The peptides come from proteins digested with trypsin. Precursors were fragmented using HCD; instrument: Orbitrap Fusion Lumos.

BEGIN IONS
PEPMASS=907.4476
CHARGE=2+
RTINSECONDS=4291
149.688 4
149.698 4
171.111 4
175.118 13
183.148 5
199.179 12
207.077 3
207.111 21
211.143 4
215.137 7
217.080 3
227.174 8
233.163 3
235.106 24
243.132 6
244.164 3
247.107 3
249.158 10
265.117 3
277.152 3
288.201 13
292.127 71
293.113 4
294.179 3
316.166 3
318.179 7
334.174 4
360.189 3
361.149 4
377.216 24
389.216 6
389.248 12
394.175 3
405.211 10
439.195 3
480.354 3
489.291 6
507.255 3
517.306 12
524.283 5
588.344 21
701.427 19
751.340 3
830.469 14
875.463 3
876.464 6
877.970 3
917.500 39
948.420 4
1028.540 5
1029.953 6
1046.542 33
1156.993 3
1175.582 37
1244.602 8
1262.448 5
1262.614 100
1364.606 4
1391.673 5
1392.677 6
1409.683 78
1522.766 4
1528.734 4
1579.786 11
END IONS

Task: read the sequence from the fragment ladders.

The 2+ precursor at m/z 907.4476 corresponds to a neutral mass of 1812.881 Da.

Series: y; read from: C-terminus; start: water plus a proton (19.018):
y1 175.118: +156.100 = R
y2 288.201: +113.083 = L/I
y3 389.248: +101.047 = T
y4 517.306: +128.058 = Q
y5 588.344: +71.038 = A
y6 701.427: +113.083 = L/I
y7 830.469: +129.042 = E
y8 917.500: +87.031 = S
y9 1046.542: +129.042 = E
y10 1175.582: +129.040 = E
y11 1262.614: +87.032 = S
y12 1409.683: +147.069 = F
y13 1522.766: +113.083 = L/I
y14 1579.786: +57.020 = G
Subtract the last y ion from the whole peptide (MH+): 234.10 = possibly A + Y, or F + S, or H + P

b series from the N-terminal end, starting value H+ (1.007):
b2 235.106: +234.099 = possibly A + Y, or F + S, or H + P
b3 292.127: +57.021 = G
b4 405.211: +113.084 = L/I

Sequence with mass gaps: <234.099>GLFSEESELAQTLR. L stands for leucine or isoleucine, which have the same mass.

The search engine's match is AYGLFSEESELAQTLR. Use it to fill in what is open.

234.099 Da is AY, whose residues add up to 234.100.
Total: 1812.889 Da calculated, 1812.881 Da from the precursor.

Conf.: 99%
Ions assigned: 171.111 int GL, 175.118 y1, 207.111 a2, 215.137 int TL, 217.080 int SE, 235.106 b2, 243.132 int EL, 288.201 y2, 292.127 b3, 318.179 int GLF, 334.174 int YGL, 377.216 a4, 389.248 y3, 405.211 b4, 517.306 y4, 588.344 y5, 701.427 y6, 830.469 y7, 917.500 y8, 1028.540 y9-H2O, 1046.542 y9, 1175.582 y10, 1244.602 y11-H2O, 1262.614 y11, 1391.673 y12-H2O, 1392.677 y12-H2O isotope, 1409.683 y12, 1522.766 y13, 1579.786 y14